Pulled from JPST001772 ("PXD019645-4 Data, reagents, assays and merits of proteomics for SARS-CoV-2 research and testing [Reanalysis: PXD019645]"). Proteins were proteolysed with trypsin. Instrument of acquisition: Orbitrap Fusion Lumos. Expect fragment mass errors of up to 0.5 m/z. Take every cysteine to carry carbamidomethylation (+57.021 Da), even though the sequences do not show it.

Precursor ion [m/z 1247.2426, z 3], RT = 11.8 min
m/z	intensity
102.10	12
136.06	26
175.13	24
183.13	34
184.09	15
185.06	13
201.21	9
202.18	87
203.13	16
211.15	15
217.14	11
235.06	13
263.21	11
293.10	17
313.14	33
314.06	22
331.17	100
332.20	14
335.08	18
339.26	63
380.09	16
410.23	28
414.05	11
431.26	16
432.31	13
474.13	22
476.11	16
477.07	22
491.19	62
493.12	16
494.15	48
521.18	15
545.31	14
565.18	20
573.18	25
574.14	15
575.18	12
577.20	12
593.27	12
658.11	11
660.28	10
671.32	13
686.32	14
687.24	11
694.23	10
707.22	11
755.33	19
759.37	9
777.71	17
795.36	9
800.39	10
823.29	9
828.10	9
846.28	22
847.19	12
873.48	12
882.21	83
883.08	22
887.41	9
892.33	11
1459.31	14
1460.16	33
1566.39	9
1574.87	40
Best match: NSEYVTEPIQAYIIPSGDAHQSEYIAPCDCRR [tentative, 55%] / NSEYVTEPIQAYIIPSGDAHQSEYIAPCDRCR [doubtful, 35%]
The peaks leave doubt about the order of one residue pair.
Neutral mass: 3738.706 Da
Marked peaks for the leading candidate:
102.10	12	none
136.06	26	imm. Y
175.13	24	y1
183.13	34	none
184.09	15	none
185.06	13	none
201.21	9	none
202.18	87	b2
203.13	16	none
211.15	15	none
217.14	11	none
235.06	13	none
263.21	11	none
293.10	17	none
313.14	33	b3-H2O or y2-H2O
314.06	22	none
331.17	100	y2
332.20	14	none
335.08	18	none
339.26	63	none
380.09	16	none
410.23	28	none
414.05	11	none
431.26	16	none
432.31	13	none
474.13	22	y3-NH3
476.11	16	b4-H2O
477.07	22	b4-NH3
491.19	62	y3
493.12	16	none
494.15	48	b4
521.18	15	none
545.31	14	none
565.18	20	none
573.18	25	none
574.14	15	none
575.18	12	none
577.20	12	none
593.27	12	b5
658.11	11	none
660.28	10	none
671.32	13	none
686.32	14	none
687.24	11	none
694.23	10	b6
707.22	11	y18+++
755.33	19	none
759.37	9	none
777.71	17	none
795.36	9	a7
800.39	10	none
823.29	9	b7
828.10	9	none
846.28	22	y6-NH3 or y13++
847.19	12	none
873.48	12	none
882.21	83	y14++
883.08	22	none
887.41	9	none
892.33	11	none
1459.31	14	y25++
1460.16	33	none
1566.39	9	none
1574.87	40	none